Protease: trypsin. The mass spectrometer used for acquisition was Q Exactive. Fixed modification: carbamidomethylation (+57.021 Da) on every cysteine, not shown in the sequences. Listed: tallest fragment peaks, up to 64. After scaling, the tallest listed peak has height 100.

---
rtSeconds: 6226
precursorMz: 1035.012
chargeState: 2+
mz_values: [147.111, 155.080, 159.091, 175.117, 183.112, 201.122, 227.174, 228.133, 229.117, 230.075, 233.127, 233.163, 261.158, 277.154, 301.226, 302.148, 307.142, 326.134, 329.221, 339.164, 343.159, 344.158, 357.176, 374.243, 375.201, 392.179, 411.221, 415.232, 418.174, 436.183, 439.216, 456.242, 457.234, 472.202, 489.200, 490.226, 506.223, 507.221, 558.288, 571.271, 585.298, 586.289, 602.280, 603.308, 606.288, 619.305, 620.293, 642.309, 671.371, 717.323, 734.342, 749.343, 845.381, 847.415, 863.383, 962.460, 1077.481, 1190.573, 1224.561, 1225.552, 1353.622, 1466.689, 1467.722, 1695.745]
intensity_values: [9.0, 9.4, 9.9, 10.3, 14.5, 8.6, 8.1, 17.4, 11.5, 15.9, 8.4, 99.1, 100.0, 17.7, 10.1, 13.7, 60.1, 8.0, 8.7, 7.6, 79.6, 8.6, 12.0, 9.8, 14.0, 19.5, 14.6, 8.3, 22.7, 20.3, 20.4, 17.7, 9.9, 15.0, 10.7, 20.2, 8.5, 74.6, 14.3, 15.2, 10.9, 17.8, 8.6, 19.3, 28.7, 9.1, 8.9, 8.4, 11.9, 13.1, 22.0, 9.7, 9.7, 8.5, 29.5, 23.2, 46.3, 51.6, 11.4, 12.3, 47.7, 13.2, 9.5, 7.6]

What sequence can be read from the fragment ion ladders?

In neutral form, the 2+ precursor at m/z 1035.012 has a mass of 2068.009 Da.

y series, C-terminal end first, starting from the mass of water plus a proton (19.018):
y1 147.111: +128.093 = K
y2 307.142: +160.031 = C(+57.02)
y3 436.183: +129.041 = E
y4 507.221: +71.038 = A
y5 606.288: +99.067 = V
y6 734.342: +128.054 = Q
y7 863.383: +129.041 = E
y8 962.460: +99.077 = V
y9 1077.481: +115.021 = D
y10 1190.573: +113.092 = L/I
y11 1353.622: +163.049 = Y
y12 1466.689: +113.067 = L/I
Step from the final y ion to the whole peptide (MH+): 602.33 = a stretch of undetermined residues

b series, reading in from the N-terminus, initial value a proton (1.007):
b2 261.158: +260.151 = maybe F + L/I; order not shown
b3 374.243: +113.085 = L/I
b5 603.308: +229.065 = maybe D + N; order not shown

From these steps alone: (260.151 Da)L(229.065 Da)LYLDVEQVAECK. Read L as L or I.

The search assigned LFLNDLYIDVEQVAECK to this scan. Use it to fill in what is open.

260.151 = LF (calculated 260.152)
229.065 = ND (calculated 229.070)
Calculated mass 2068.019 Da; observed 2068.009 Da.

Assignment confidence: near certain
Fragment ions: y1 147.11, internal-DL-CO 201.12, internal-LN 228.13, internal-DL 229.12, internal-ND 230.08, a2 233.16, b2 261.16, internal-LY 277.15, y2 307.14, internal-VEQ-H2O 339.16, internal-LND 343.16, internal-VEQ 357.18, b3 374.24, internal-FLN 375.20, internal-DLY 392.18, y3-H2O 418.17, y3 436.18, internal-LNDL 456.24, internal-DVEQ 472.20, internal-FLND 490.23, internal-NDLY 506.22, y4 507.22, b5-H2O 585.30, b5-NH3 586.29, b5 603.31, y5 606.29, y6-NH3 717.32, y6 734.34, y7-H2O 845.38, y7 863.38, y8 962.46, y9 1077.48, y10 1190.57, y11 1353.62, y12 1466.69